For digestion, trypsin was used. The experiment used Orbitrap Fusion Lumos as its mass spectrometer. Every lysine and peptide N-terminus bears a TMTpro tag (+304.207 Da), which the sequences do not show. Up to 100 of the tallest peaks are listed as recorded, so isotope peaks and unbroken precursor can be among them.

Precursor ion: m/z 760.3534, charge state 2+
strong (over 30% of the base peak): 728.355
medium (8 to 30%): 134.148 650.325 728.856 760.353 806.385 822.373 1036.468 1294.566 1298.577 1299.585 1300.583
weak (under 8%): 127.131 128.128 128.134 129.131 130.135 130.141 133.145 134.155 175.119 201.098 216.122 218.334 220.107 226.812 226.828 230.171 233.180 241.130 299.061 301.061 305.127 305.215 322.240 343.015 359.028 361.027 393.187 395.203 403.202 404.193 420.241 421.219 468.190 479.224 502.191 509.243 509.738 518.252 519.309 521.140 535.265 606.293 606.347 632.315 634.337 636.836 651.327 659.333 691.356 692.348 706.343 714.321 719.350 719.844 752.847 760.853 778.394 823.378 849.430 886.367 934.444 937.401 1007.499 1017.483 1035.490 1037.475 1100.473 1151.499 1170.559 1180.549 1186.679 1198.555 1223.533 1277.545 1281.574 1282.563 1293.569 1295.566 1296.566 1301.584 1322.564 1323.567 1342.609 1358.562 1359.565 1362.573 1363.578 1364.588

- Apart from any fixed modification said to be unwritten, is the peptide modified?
  Yes. What should be reported: oxidation on M9.

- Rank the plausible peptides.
  DVDGDQTYM(ox)R
Confidence in the match: 0.99

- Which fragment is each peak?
    175.119 y1
  714.321 y5
  886.367 y7
  1100.473 y9
  420.241 b1
  519.309 b2
  634.337 b3
  691.356 b4
  806.385 b5
  934.444 b6
  1035.490 b7
  1198.555 b8
  305.127 y2-NH3
  421.219 y3-CH4SO
  468.190 y3-NH3
  650.325 y5-CH4SO
  822.373 y7-CH4SO
  937.401 y8-CH4SO
  1036.468 y9-CH4SO
  1017.483 b7-H2O
  1180.549 b8-H2O
  606.347 a3
  778.394 a5
  1007.499 a7
  1170.559 a8
  728.355 p-CH4SO 2+
  760.353 p 2+
  305.215 tag ion
  127.131 tag reporter
  128.128 tag reporter
  128.134 tag reporter
  129.131 tag reporter
  130.135 tag reporter
  130.141 tag reporter
  133.145 tag reporter
  134.148 tag reporter
  134.155 tag reporter
  651.327 y5-CH4SO M+1
  728.856 p-CH4SO 2+ M+1
  760.853 p 2+ M+1
  823.378 y7-CH4SO M+1
  1037.475 y9-CH4SO M+1

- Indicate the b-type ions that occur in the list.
  b1, b2, b3, b4, b5, b6, b7 and b8.